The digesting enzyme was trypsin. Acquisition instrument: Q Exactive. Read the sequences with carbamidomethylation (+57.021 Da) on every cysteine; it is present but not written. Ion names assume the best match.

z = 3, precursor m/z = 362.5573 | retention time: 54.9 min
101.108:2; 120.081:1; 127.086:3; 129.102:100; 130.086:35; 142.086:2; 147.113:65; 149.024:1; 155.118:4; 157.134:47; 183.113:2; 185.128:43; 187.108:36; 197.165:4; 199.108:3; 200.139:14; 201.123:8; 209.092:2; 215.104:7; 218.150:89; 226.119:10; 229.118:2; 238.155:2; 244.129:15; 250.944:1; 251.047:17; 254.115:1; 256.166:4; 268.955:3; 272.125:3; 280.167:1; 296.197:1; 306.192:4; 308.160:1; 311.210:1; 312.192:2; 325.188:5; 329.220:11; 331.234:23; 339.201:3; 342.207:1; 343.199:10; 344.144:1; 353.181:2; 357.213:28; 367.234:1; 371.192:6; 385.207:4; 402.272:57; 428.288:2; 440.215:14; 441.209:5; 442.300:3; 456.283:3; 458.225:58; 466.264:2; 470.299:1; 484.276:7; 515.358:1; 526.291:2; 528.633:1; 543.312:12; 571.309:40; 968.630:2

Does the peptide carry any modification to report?
No, there is none to report.

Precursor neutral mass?
Subtract 1.00728 from the m/z and multiply the result by 3: 1084.650 Da.

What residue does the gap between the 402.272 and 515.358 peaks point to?
Gap: 113.086 | Match: leucine or isoleucine (L/I) | Residue mass: 113.084

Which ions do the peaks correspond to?
101.108 immonium K | 129.102 y1-H2O | 130.086 y1-NH3 | 147.113 y1 | 157.134 internal IA-CO | 185.128 internal IA | 187.108 a2 | 200.139 y2-H2O | 201.123 y2-NH3 | 215.104 b2 | 218.150 y2 | 229.118 internal DL | 244.129 internal KD | 256.166 internal ALA | 325.188 b3-H2O | 331.234 y3 | 343.199 b3 | 357.213 internal KDL | 402.272 y4 | 440.215 b4-H2O | 456.283 internal VKDL | 458.225 b4 | 470.299 internal KDLI | 515.358 y5 | 543.312 a5 | 571.309 b5

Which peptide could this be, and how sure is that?
DVKDLIALAK
Conf.: 99%

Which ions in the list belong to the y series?
y1, y2, y3, y4 and y5.

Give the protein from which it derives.
Protein translocase subunit SecD (secD, A0A0B7H0V4, Treponema phagedenis), residues 57 to 66.

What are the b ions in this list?
b2, b3, b4 and b5.

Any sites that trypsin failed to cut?
1 missed, following K3.